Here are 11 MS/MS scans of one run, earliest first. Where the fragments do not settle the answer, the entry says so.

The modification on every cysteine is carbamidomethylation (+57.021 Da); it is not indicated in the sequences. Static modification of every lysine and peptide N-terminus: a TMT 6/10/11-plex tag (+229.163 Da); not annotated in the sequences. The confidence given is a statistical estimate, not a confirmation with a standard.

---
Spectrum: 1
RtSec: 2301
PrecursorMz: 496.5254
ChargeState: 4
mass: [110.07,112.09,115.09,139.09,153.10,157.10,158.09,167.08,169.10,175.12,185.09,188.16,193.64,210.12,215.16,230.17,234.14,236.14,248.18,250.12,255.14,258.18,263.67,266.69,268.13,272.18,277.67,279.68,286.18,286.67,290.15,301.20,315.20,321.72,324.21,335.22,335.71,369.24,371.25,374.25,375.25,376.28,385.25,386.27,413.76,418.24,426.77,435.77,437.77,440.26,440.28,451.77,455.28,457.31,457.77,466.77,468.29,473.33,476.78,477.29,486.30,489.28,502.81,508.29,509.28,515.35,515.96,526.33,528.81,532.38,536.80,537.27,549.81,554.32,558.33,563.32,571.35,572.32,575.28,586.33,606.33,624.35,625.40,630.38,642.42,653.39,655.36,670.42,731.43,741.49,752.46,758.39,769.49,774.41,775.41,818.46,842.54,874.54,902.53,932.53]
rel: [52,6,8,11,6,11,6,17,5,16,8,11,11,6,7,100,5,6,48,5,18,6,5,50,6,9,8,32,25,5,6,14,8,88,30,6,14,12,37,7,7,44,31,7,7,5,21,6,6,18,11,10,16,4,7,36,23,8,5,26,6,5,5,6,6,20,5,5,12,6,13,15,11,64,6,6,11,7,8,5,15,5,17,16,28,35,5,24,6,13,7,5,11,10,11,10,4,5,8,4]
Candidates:
- RANVVTTPS[Phospho]TN[Deamidated]RK [85%]
Molecular formula: C75[13C]8H146N23[15N]2O28P
Observed mass: 1982.072 Da
Fragment assignments: {"230.17": "whole tag", "554.32": "b3-NH3", "266.69": "y2^2", "376.28": "y1", "653.39": "b4-NH3", "385.25": "b5^2", "324.21": "y3^2", "642.42": "a4", "477.29": "b7-H2O^2", "286.18": "b3^2", "670.42": "b4", "426.77": "b6-H2O^2", "515.35": "y2-NH3", "630.38": "y3-NH3", "335.71": "b4^2", "741.49": "a5", "769.49": "b5", "193.64": "b1^2", "440.28": "b2-NH3", "571.35": "b3", "277.67": "b3-NH3^2", "752.46": "b5-NH3", "386.27": "b1", "457.77": "y6-H3PO4^2", "258.18": "y2-NH3^2", "532.38": "y2", "486.30": "b7^2", "731.43": "y4-NH3", "508.29": "y7-H3PO4^2", "435.77": "b6^2", "112.09": "immonium R-NH3", "457.31": "b2"}

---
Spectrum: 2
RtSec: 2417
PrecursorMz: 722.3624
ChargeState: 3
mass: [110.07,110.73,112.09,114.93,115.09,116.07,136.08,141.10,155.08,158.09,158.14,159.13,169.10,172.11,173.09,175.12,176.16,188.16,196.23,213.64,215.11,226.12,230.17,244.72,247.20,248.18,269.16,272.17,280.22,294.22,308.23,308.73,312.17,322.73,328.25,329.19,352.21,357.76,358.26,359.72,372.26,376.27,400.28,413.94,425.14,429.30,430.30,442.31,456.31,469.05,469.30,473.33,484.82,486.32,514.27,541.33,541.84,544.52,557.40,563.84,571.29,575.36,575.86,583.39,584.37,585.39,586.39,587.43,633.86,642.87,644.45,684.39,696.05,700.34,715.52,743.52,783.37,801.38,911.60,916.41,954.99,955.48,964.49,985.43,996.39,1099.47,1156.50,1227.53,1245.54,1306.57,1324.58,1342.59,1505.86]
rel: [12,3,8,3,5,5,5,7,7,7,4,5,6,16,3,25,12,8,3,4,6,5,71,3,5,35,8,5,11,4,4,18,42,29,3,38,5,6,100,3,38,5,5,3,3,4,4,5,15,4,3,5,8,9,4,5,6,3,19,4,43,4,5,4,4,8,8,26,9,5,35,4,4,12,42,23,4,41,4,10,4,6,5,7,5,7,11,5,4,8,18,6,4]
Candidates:
- KGVPAGNS[Phospho]DTEGGQPGR [99%]
Molecular formula: C81[13C]8H148N25[15N]2O33P
Observed mass: 2164.065 Da
Cleavage: one end was not made by the enzyme
Fragment assignments: {"230.17": "whole tag", "571.29": "y6", "312.17": "y3-NH3", "715.52": "a3", "801.38": "y8", "372.26": "b3^2", "329.19": "y3", "644.45": "b2", "322.73": "b2^2", "587.43": "b1", "175.12": "y1", "743.52": "b3", "1324.58": "y14-H3PO4", "456.31": "b5^2", "700.34": "y7", "1156.50": "y12-H3PO4", "916.41": "y9", "633.86": "b9-H3PO4^2", "484.82": "b6^2", "112.09": "immonium R-NH3", "158.09": "y1-NH3", "141.10": "int. PA-CO", "985.43": "y10-H3PO4", "155.08": "int. PG", "1099.47": "y11-H3PO4", "541.84": "b7^2", "215.11": "y2-NH3", "169.10": "int. PA", "226.12": "int. QP", "1227.53": "y13-H3PO4", "514.27": "y5", "911.60": "b5", "294.22": "b1^2", "783.37": "y8-H2O", "684.39": "b10-H3PO4^2"}

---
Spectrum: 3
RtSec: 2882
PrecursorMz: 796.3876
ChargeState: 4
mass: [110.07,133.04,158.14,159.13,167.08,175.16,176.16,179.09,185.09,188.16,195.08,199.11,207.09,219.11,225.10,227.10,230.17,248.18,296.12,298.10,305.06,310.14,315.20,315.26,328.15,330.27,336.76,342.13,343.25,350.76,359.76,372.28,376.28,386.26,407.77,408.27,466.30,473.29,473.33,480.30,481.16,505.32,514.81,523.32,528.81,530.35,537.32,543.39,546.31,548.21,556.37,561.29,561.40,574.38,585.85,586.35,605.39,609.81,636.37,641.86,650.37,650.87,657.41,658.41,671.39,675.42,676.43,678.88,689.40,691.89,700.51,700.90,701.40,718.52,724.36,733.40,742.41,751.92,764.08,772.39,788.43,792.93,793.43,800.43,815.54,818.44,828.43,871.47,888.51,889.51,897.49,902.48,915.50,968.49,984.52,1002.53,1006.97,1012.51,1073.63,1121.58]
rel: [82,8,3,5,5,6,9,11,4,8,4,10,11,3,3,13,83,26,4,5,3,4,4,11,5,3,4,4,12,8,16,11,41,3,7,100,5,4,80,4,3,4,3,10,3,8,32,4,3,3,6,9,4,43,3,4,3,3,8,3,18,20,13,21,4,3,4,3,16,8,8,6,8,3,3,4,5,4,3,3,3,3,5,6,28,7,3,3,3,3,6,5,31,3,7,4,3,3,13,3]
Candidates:
- IKN[Deamidated]GS[Phospho]NPETTTSGGCHSPEDTPK [90%]
Molecular formula: C121[13C]12H216N32[15N]3O50PS
Observed mass: 3181.521 Da
Fragment assignments: {"408.27": "b3^2", "230.17": "whole tag", "110.07": "immonium H", "473.33": "y2", "574.38": "y3", "376.28": "y1", "915.50": "y6", "815.54": "b3", "689.40": "y4", "227.10": "int. PE", "343.25": "b1", "207.09": "int. HS-H2O", "315.26": "a1", "199.11": "int. TP", "561.29": "y8-H2O^2", "350.76": "b2^2", "700.51": "b2", "691.89": "b9-H3PO4^2", "133.04": "immonium C(cam)", "818.44": "y5", "984.52": "y7-H2O", "556.37": "y3-H2O", "897.49": "y6-H2O", "800.43": "y5-H2O", "298.10": "int. CH", "328.15": "int. PET", "742.41": "b10-H3PO4^2", "793.43": "b11-H3PO4^2 M+1", "167.08": "int. SP-H2O", "185.09": "int. SP", "473.29": "int. KN[Deamidated]", "310.14": "int. PET-H2O", "671.39": "y4-H2O", "342.13": "int. PED", "1002.53": "y7", "225.10": "int. HS", "1121.58": "y8-H2O", "792.93": "b11-H3PO4^2"}

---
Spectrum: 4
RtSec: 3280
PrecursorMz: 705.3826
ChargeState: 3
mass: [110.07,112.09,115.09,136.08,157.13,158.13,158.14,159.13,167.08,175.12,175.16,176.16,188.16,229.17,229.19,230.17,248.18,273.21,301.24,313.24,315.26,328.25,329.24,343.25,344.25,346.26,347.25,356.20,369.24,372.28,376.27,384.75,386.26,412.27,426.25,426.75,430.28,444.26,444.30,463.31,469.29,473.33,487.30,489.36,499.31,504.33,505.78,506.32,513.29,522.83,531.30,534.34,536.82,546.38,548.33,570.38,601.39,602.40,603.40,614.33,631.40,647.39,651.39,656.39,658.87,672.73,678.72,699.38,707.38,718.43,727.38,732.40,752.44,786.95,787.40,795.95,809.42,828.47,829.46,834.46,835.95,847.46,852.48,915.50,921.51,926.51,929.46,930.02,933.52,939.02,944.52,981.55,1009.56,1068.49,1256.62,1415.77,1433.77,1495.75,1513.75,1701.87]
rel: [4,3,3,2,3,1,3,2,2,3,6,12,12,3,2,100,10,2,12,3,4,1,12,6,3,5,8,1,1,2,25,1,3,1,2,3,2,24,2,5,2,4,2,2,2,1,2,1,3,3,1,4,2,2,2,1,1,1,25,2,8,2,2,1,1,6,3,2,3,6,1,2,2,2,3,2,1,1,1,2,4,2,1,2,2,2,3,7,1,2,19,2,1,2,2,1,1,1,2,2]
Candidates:
- VN[Deamidated]S[Phospho]TTKPEDGGLK [90%]
Molecular formula: C80[13C]12H156N18[15N]3O32P
Observed mass: 2113.126 Da
Fragment assignments: {"230.17": "whole tag", "603.40": "y4", "376.27": "y1", "444.26": "b2", "944.52": "y7", "301.24": "a1", "329.24": "b1", "718.43": "y5", "672.73": "precursor-H3PO4^3", "707.38": "b9-H3PO4^2", "513.29": "b3-H3PO4", "786.95": "y11-H3PO4^2", "489.36": "y2", "536.82": "b6-H3PO4^2", "752.44": "y10^2", "426.25": "b2-H2O", "847.46": "y6", "926.51": "y7-H2O", "699.38": "precursor-H2O^3", "546.38": "y3", "651.39": "y8^2", "614.33": "b4-H3PO4", "829.46": "y6-H2O"}

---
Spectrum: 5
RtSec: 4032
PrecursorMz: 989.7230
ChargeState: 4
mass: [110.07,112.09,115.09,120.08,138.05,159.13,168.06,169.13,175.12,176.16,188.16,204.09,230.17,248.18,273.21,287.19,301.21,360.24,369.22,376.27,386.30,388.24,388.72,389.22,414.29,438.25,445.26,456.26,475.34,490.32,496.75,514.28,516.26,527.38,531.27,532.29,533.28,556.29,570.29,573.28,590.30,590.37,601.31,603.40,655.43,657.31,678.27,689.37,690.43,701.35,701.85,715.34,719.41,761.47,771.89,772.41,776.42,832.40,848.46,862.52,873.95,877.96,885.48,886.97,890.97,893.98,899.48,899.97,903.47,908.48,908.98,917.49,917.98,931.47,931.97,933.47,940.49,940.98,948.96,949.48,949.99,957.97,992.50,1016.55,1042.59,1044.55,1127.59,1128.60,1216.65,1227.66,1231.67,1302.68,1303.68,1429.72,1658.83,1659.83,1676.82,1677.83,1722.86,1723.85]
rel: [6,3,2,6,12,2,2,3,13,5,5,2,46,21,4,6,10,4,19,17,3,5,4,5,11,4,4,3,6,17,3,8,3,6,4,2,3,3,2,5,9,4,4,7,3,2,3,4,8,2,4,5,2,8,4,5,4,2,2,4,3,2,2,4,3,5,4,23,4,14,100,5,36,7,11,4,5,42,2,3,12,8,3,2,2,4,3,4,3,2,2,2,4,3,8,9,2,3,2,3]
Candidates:
- RFQDSEFSSSQGEDEKTS[Phospho]QTS[Phospho]LTASINK selected as M+1 [15%]
- RFQDSEFSSSQGEDEKTSQT[Phospho]S[Phospho]LTASINK selected as M+1 [10%]
- RFQDSEFSSSQGEDEKTS[Phospho]QT[Phospho]SLTASINK selected as M+1 [10%]
- RFQDSEFSSSQGEDEKT[Phospho]S[Phospho]QTSLTASINK selected as M+1 [10%]
Observed mass: 3954.863 Da (M+1 peak)
Fragment assignments (top candidate): {"230.17": "whole tag", "376.27": "y1", "490.32": "y2", "690.43": "y4", "761.47": "y5", "603.40": "y3", "120.08": "immonium F", "389.22": "b4^2 M+1", "776.42": "b4", "862.52": "y6", "388.72": "b4^2", "496.75": "b6^2", "992.50": "b6", "112.09": "immonium R-NH3", "657.31": "b9^2", "570.29": "b7^2"}

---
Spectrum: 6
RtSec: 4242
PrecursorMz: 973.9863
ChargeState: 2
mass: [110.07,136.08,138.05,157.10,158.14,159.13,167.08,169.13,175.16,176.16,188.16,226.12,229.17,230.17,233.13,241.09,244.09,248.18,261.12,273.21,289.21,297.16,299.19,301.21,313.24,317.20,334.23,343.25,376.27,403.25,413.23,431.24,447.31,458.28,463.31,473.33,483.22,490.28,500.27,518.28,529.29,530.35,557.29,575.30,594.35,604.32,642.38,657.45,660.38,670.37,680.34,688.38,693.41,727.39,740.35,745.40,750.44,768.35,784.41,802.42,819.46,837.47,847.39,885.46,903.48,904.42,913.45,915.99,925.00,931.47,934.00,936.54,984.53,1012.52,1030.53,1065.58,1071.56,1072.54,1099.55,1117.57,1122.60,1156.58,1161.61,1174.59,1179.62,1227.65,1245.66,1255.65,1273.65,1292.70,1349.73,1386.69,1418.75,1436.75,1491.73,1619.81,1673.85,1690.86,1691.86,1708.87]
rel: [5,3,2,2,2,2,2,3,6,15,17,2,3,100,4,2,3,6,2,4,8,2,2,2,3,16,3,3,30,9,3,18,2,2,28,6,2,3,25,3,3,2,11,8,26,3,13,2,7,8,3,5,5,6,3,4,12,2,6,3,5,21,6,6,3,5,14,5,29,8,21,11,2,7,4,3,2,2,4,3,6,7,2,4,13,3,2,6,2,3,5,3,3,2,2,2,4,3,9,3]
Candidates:
- SNS[Phospho]GLGGEVSGVMSK [99%]
Molecular formula: C72[13C]8H138N19[15N]2O30PS
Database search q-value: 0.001
Observed mass: 1945.958 Da
Fragment assignments: {"230.17": "whole tag", "376.27": "y1", "925.00": "precursor-H3PO4^2", "463.31": "y2", "594.35": "y3", "500.27": "b3-H3PO4", "837.47": "y6", "431.24": "b2", "317.20": "b1", "913.45": "b8-H3PO4", "1179.62": "y10", "750.44": "y5", "936.54": "y7", "557.29": "b4-H3PO4", "403.25": "a2", "670.37": "b5-H3PO4", "289.21": "a1", "1156.58": "b11-H3PO4", "1012.52": "b9-H3PO4", "727.39": "b6-H3PO4", "1255.65": "b12-H3PO4", "784.41": "b7-H3PO4", "1122.60": "y9", "693.41": "y4", "1349.73": "y12", "819.46": "y6-H2O", "1099.55": "b10-H3PO4", "413.23": "b2-H2O", "1386.69": "b13-H3PO4", "1292.70": "y11", "740.35": "a5", "1065.58": "y8", "1418.75": "y13-H3PO4", "244.09": "int. GGE", "768.35": "b5", "1161.61": "y10-H2O", "157.10": "int. GV"}

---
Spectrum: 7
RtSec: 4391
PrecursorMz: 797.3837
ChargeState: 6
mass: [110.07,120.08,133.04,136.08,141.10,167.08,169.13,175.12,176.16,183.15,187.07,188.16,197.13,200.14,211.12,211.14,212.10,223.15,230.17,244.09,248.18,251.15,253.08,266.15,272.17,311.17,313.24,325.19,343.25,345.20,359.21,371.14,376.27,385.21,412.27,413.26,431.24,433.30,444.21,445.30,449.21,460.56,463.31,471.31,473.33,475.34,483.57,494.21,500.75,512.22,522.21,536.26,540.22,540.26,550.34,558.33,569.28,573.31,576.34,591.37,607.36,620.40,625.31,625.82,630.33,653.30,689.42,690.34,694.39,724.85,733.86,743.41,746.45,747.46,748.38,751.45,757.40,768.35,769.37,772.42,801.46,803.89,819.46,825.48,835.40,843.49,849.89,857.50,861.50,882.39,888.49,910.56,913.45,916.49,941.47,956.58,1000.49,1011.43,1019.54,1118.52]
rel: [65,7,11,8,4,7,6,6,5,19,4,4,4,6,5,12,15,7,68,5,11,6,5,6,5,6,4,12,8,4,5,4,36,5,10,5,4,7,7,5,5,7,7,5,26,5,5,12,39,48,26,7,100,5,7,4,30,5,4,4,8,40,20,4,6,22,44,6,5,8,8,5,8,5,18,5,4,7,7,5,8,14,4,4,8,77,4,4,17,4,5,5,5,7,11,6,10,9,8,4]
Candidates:
- DREGPTDHLESACPLNLPLQNNHTAADM[Oxidation]YLS[Phospho]PVRS[Phospho]PK selected as M+1 [25%]
- DREGPTDHLESACPLNLPLQNNHTAADM[Oxidation]Y[Phospho]LSPVRS[Phospho]PK selected as M+1 [15%]
- DREGPTDHLESACPLNLPLQNNHTAADM[Oxidation]Y[Phospho]LS[Phospho]PVRSPK selected as M+1 [15%]
- DREGPTDHLESACPLNLPLQNNHT[Phospho]AADM[Oxidation]YLS[Phospho]PVRSPK selected as M+1 [10%]
Observed mass: 4778.259 Da (M+1 peak)
Fragment assignments (top candidate): {"230.17": "whole tag", "110.07": "immonium H", "500.75": "b7^2", "376.27": "y1", "569.28": "b8^2", "473.33": "y2", "325.19": "int. PLN", "494.21": "int. QNNH", "133.04": "immonium C(cam)", "1000.49": "b7", "136.08": "immonium Y", "733.86": "b11^2", "724.85": "b11-H2O^2", "769.37": "b12^2", "460.56": "b10^3", "690.34": "b10^2", "266.15": "y4^3", "251.15": "b2^2", "630.33": "b3", "625.82": "b9^2", "345.20": "b1"}

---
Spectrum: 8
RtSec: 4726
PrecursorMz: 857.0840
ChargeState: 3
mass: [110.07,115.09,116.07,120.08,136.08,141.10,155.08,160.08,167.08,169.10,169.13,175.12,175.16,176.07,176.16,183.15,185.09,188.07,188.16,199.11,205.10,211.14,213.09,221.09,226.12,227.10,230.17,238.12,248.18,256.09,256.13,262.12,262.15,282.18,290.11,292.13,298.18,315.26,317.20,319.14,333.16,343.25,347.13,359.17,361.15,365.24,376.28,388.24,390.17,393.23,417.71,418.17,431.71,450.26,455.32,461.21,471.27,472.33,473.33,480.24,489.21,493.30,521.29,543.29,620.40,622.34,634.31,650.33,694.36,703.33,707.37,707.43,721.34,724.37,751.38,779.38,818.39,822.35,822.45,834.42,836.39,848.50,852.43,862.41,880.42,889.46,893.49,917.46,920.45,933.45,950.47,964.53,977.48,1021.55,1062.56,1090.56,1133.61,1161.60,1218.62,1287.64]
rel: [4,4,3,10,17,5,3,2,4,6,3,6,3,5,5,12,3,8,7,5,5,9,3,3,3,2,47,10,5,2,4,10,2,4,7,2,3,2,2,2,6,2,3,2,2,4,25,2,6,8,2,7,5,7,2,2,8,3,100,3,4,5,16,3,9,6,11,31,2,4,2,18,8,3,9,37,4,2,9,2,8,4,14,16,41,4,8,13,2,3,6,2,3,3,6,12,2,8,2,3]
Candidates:
- YGAEETPLAGS[Phospho]YGAADSFPK [60%]
- YGAEETPLAGSY[Phospho]GAADSFPK [40%]
Observed mass: 2568.230 Da
Fragment assignments (top candidate): {"473.33": "y2", "230.17": "whole tag", "880.42": "b6", "779.38": "b5", "650.33": "b4", "376.28": "y1", "707.43": "y4", "136.08": "immonium Y", "521.29": "b3", "862.41": "b6-H2O", "852.43": "a6", "183.15": "int. PL-CO", "1090.56": "b8", "120.08": "immonium F", "822.45": "y5", "620.40": "y3", "751.38": "a5", "211.14": "int. PL", "893.49": "y6", "393.23": "b1", "1161.60": "b9", "450.26": "b2", "622.34": "a4", "1062.56": "a8", "493.30": "a3", "199.11": "int. TP", "282.18": "int. PLA", "365.24": "a1", "1287.64": "b11-H3PO4", "1021.55": "y8", "221.09": "int. YG", "977.48": "b7", "292.13": "int. YGA", "1218.62": "b10", "964.53": "y7", "455.32": "y2-H2O"}

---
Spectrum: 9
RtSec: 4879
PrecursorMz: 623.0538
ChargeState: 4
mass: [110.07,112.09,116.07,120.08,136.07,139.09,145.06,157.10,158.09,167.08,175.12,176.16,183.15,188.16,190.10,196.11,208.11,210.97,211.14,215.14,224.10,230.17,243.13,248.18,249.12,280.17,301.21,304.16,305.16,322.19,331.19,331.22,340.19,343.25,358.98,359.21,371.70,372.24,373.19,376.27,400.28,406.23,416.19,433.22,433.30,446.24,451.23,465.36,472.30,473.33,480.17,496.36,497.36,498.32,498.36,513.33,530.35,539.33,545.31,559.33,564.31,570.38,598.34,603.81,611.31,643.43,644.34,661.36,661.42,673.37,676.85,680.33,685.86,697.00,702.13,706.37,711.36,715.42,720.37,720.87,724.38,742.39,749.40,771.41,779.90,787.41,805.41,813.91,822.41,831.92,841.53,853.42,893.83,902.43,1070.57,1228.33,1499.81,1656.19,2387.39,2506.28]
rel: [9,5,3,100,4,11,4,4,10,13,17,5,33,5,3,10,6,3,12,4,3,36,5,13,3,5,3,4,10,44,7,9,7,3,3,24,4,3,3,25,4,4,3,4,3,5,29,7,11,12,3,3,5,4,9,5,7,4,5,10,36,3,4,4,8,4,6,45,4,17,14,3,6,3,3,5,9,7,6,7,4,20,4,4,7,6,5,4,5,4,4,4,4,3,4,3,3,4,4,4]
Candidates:
- ELSNS[Phospho]PLREN[Deamidated]SFGSPLEFR [90%]
Molecular formula: C103[13C]4H167N27[15N]O38P
Observed mass: 2488.186 Da
Fragment assignments: {"120.08": "immonium F", "661.36": "y5", "322.19": "y2", "564.31": "y4", "230.17": "whole tag", "183.15": "int. PL-CO", "451.23": "y3", "359.21": "b1", "742.39": "b5-H3PO4", "673.37": "b4", "175.12": "y1", "676.85": "b10-H3PO4^2", "211.14": "int. PL", "472.30": "b2", "158.09": "y1-NH3", "559.33": "b3", "305.16": "y2-NH3", "331.22": "a1", "611.31": "int. PLREN[Deamidated]", "331.19": "y5^2", "720.87": "b11-H3PO4^2 M+1", "340.19": "int. PLE", "787.41": "y7-H2O", "720.37": "b11-H3PO4^2", "644.34": "y5-NH3", "805.41": "y7", "112.09": "immonium R-NH3", "822.41": "b13-H3PO4^2", "243.13": "int. LE", "433.22": "y3-H2O", "145.06": "int. GS", "215.14": "int. LE-CO", "603.81": "b8^2"}

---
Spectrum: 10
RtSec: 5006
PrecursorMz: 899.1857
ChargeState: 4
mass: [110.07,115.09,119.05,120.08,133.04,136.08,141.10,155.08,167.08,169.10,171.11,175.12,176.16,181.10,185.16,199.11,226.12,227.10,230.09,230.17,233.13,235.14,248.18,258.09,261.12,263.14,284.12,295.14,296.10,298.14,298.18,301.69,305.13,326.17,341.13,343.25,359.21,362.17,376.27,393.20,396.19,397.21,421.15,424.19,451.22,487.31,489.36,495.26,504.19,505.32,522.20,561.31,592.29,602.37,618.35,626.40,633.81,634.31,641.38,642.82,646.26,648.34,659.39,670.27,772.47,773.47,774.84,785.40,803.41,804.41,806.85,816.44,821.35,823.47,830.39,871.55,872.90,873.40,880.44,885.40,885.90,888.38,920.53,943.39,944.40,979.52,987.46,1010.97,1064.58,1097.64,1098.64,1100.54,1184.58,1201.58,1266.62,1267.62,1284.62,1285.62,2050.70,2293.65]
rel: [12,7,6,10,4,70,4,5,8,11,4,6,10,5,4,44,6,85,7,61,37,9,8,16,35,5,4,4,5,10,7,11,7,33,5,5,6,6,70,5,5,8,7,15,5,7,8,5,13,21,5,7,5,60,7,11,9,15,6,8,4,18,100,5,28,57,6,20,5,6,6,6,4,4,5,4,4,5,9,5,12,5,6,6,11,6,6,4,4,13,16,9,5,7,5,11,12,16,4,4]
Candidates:
- ETTSHN[Deamidated]S[Phospho]LTTPCYTPYYVAPEVLGPEK [90%]
Molecular formula: C152[13C]8H244N33[15N]2O54PS
Observed mass: 3592.714 Da
Fragment assignments: {"659.39": "y4", "136.08": "immonium Y", "376.27": "y1", "230.17": "whole tag", "602.37": "y3", "326.17": "int. PEV", "772.47": "y5", "505.32": "y2", "785.40": "b5", "648.34": "b4", "1285.62": "b10-H3PO4 M+1", "1098.64": "y8 M+1", "424.19": "int. PYY", "1097.64": "y8", "1284.62": "b10-H3PO4", "110.07": "immonium H", "301.69": "y3^2", "298.14": "int. APE", "642.82": "b10-H3PO4^2", "397.21": "int. VAPE", "421.15": "int. PCY", "561.31": "b3", "487.31": "y2-H2O", "362.17": "int. YTP", "359.21": "b1", "943.39": "b14-H2O^2", "641.38": "y4-H2O", "592.29": "b9-H3PO4^2", "522.20": "int. TPCY", "393.20": "b5^2", "284.12": "int. GPE", "871.55": "y6", "133.04": "immonium C(cam)"}

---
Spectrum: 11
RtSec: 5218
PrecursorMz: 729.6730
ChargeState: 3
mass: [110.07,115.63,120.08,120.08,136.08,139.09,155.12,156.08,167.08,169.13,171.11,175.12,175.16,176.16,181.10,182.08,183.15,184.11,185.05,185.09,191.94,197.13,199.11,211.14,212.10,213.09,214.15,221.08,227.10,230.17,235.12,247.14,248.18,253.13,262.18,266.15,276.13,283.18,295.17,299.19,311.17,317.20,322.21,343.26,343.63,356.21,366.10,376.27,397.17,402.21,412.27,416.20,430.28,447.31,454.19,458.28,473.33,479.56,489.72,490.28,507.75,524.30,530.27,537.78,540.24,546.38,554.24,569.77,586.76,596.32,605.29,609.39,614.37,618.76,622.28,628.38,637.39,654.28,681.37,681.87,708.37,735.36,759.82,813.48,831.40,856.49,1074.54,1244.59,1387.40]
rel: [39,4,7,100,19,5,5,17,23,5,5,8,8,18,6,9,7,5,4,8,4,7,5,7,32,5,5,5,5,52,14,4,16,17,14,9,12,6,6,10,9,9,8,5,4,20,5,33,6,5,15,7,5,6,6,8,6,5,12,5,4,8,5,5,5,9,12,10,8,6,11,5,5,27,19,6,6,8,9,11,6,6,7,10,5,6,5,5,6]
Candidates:
- SLPS[Phospho]HM[Oxidation]EEAPNVFQLY [95%]
- S[Phospho]LPSHM[Oxidation]EEAPNVFQLY [5%]
Molecular formula: C92[13C]4H145N21[15N]O32PS
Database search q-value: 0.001
Observed mass: 2185.997 Da
Cleavage: one end was not made by the enzyme
Fragment assignments (top candidate): {"120.08": "immonium F", "230.17": "whole tag", "110.07": "immonium H", "618.76": "b8^2", "136.08": "immonium Y", "412.27": "b2-H2O", "489.72": "b6^2", "554.24": "b7^2", "605.29": "b9-H3PO4^2", "569.77": "b8-H3PO4^2", "317.20": "b1", "182.08": "y1", "311.17": "int. PNV", "654.28": "b9^2", "416.20": "b5^2", "759.82": "b11^2", "295.17": "y2", "430.28": "b2", "831.40": "b5"}

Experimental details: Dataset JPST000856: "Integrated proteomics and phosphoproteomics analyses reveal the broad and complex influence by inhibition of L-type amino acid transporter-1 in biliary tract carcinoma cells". Taxonomy: Homo sapiens. Conditions of this sample: strain: KKU-100; material: biliary tract cancer cells; extract: IMAC phosphopeptide enrichment. The protease used was trypsin. Recorded on Q Exactive.